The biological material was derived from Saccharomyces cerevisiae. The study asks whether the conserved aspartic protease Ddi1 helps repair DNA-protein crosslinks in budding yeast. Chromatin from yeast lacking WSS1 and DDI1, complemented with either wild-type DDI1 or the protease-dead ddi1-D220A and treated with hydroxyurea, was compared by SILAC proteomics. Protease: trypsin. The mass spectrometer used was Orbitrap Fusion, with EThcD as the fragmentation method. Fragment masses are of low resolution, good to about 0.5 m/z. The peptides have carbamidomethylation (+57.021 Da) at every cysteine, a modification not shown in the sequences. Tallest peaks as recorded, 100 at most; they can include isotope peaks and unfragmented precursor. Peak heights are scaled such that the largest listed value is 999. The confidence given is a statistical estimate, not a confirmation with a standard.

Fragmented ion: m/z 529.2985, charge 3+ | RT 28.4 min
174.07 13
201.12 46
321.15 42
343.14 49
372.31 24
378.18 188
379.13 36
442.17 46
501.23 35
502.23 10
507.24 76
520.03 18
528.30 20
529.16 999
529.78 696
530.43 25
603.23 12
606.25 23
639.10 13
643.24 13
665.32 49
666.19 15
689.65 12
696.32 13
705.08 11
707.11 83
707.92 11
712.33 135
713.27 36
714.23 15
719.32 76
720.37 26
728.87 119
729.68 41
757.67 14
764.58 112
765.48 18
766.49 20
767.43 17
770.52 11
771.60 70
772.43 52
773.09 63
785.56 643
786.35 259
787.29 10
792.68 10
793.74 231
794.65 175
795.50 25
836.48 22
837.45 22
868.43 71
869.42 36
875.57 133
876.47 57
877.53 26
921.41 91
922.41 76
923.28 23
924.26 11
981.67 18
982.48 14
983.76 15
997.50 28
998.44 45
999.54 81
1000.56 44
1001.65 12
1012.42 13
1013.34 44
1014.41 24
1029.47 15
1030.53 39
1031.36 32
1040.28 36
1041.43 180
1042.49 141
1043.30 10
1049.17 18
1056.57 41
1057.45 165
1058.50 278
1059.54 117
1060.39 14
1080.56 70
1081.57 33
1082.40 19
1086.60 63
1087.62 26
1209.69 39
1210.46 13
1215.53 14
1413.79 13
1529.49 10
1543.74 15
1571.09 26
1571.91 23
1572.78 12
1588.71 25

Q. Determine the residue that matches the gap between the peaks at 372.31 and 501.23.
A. That is a gap of 128.92, so it matches glutamate (E) (residue mass 129.04).

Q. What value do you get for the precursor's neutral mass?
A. By the relation M = (m/z − 1.00728) × 3, M is 1584.874 Da.

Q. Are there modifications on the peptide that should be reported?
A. No.

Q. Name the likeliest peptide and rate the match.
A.
- RFGEVIRNPEIQK - 99%

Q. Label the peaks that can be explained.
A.
174.07	c1
321.15	c2
343.14	b3-H2O
372.31	z3
378.18	c3
501.23	z4
507.24	c4
606.25	c5
665.32	c11++
707.11	z12++ or y12-NH3++
712.33	z6
719.32	c6
728.87	c12++
868.43	z7
875.57	c7
997.50	y8
1080.56	z9
1086.60	c9
1209.69	z10
1215.53	c10
1413.79	z12

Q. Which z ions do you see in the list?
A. z3, z4, z6, z7, z9, z10 and z12.